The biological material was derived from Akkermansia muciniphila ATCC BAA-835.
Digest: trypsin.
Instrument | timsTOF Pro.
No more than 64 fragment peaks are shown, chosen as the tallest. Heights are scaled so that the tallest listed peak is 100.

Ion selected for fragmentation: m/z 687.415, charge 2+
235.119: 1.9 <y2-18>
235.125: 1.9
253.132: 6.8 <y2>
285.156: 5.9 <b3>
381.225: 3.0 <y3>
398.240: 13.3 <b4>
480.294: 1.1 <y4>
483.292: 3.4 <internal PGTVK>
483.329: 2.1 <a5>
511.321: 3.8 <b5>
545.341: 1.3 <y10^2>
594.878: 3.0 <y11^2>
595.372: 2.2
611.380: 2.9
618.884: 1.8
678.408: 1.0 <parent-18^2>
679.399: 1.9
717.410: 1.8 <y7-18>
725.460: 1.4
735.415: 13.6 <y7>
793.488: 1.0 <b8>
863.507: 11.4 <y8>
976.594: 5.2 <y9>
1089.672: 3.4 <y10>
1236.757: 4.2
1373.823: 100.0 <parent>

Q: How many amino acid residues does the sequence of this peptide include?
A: It contains 13 residues.

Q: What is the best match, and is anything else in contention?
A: GQVIIKPGTVKPH
Posterior probability: 99%

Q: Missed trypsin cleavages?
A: Missed cleavages: none.

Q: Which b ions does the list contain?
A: b3, b4, b5 and b8.